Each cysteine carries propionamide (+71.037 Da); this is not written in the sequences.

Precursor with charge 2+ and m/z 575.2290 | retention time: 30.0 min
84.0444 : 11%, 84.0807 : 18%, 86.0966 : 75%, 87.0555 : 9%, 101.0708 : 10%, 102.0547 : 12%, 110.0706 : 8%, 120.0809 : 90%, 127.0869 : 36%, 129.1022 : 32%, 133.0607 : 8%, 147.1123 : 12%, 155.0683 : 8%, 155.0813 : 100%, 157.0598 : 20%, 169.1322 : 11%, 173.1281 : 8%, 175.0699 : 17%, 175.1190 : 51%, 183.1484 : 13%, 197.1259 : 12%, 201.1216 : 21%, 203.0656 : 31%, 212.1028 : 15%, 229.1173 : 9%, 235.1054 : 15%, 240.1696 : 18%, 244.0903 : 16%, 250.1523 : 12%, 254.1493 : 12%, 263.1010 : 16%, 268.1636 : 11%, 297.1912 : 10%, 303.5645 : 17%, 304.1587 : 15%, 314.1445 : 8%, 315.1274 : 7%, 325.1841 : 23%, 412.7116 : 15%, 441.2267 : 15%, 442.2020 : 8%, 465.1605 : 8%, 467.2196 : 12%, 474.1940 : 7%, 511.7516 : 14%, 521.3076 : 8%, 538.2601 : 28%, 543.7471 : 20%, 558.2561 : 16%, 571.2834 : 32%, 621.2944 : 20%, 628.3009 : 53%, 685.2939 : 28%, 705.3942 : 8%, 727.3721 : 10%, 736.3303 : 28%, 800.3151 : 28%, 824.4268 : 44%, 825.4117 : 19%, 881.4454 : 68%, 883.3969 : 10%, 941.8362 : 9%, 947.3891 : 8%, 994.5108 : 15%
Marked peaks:
| m/z | ion |
|---|---|
| 175.1190 | y1 +R |
| 304.1587 | y2 +E |
| 467.2196 | y3 +Y |
| 538.2601 | y4 +A |
| 685.2939 | y5 +M[Oxidation] |
| 800.3151 | y6 +D |
| 947.3891 | y7 +F |
| 474.1940 | y7²⁺ |
| 203.0656 | b2 +SD |
| 465.1605 | b4 +FD |
| 621.2944 | y5-CH4SO |
| 442.2020 | y7-CH4SO²⁺ |
| 175.0699 | a2 |
| 84.0444 | imm(E-H2O) |
| 102.0547 | imm(E) |
| 120.0809 | imm(F) |
Leading candidate: SDFDM[Oxidation]AYER (prob. 0.99)
Chemical formula: C48H68N12O19S
Monoisotopic mass: 1148.4444 Da
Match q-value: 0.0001
Protein: Patatin like phospholipase domain containing 6 (PNPLA6, F1MJZ8)
Taxon: Bos taurus
Measured neutral mass: 1148.443 Da

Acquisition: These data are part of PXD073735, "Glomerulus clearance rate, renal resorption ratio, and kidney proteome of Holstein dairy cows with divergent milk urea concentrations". The sample was obtained from Bos taurus. Cleaved with trypsin. The peptides were measured on Q Exactive HF.